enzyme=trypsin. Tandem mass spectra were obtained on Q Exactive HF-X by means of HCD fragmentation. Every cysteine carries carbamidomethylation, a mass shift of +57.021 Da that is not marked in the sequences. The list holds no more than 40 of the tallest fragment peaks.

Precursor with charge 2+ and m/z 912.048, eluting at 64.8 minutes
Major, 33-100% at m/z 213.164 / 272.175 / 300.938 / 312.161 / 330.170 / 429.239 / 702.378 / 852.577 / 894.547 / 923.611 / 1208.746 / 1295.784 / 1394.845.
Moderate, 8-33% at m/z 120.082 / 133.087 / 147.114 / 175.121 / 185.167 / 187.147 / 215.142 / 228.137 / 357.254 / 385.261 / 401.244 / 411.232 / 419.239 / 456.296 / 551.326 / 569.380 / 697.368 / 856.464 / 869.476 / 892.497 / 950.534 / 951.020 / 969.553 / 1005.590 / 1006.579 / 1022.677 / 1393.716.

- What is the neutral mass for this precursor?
  M = (m/z − 1.00728) × 2 = 1822.081 Da.

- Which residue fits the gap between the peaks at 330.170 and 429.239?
  The gap equals 99.069 and corresponds to valine (V), which has a residue mass of 99.068.

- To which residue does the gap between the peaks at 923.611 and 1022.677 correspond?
  The interval measures 99.066 and matches valine (V), residue mass 99.068.

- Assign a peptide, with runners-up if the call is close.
  ESLVVSGEVAGLIIAIPR (prob. 99%)

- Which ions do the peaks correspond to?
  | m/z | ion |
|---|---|
| 1295.78 | y13 |
| 272.18 | y2 |
| 923.61 | y9 |
| 1208.75 | y12 |
| 312.16 | b3-H2O |
| 330.17 | b3 |
| 429.24 | b4 |
| 1394.85 | y14 |
| 852.58 | y8 |
| 213.16 | LV internal |
| 228.14 | VAG internal |
| 1022.68 | y10 |
| 411.23 | b4-H2O |
| 175.12 | y1 |
| 185.17 | LV-CO internal |
| 456.30 | y4 |
| 569.38 | y5 |
| 385.26 | y3 |
| 401.24 | a4 |

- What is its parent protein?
  Multifunctional fusion protein (rph, A0AAW9JSX9, Carnobacterium maltaromaticum), residues 382 to 399.

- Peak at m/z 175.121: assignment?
  The ion y1 gives the peak at m/z 175.121; it corresponds to the last residue (R), charge 1+.

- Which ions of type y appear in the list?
  y1, y2, y3, y4, y5, y8, y9, y10, y12, y13 and y14.